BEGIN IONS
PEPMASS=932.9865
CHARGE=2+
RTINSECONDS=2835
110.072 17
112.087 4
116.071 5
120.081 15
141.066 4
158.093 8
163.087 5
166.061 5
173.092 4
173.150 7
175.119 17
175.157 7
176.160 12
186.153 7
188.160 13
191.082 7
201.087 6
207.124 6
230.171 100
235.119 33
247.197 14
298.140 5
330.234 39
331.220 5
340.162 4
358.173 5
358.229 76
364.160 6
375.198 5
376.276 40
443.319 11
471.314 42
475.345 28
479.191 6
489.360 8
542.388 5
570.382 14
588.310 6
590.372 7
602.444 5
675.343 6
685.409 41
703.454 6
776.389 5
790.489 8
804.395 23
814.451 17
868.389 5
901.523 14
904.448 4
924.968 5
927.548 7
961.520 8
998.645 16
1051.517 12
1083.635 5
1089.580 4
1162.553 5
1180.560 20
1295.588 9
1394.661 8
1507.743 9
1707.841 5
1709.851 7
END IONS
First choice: [+229.1629]-QLVDEFQTSGGVGE[+14.0157]R
Posterior probability: 90%
Other candidates: -
PTMs: a TMT 6/10/11-plex tag on the N-terminus and methylation on E14
Chemical formula: C77[13C]4H130N21[15N]O28
Calculated mass: 1863.9529 Da
Share of listed intensity explained: 59%
Source protein: Carnitine O-acetyltransferase (Crat, P47934)
Protein positions: 68-82
Measured neutral mass: 1863.958 Da
Peak assignments: 112.087 = immonium R-NH3 | 120.081 = immonium F | 158.093 = y1-NH3 | 173.092 = int GE[+14.0157]-CO | 175.119 = y1 | 201.087 = int GE[+14.0157] | 230.171 = intact tag | 330.234 = a1 | 358.173 = y3-NH3 | 358.229 = b1 | 375.198 = y3 | 443.319 = a2 | 471.314 = b2 | 542.388 = a3 | 570.382 = b3 | 588.310 = y6 | 675.343 = y7 | 685.409 = b4 | 776.389 = y8 | 814.451 = b5 | 904.448 = y9 | 961.520 = b6 | 1051.517 = y10 | 1089.580 = b7 | 1162.553 = y11-H2O | 1180.560 = y11 | 1295.588 = y12 | 1394.661 = y13 | 1507.743 = y14

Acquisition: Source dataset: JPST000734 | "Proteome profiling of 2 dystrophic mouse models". Origin (species): Mus musculus. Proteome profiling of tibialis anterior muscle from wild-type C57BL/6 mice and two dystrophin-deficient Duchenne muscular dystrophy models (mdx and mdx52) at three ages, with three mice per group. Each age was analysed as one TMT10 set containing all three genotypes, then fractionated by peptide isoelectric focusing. enzyme=trypsin. Spectra from Q Exactive, fragmentation method HCD.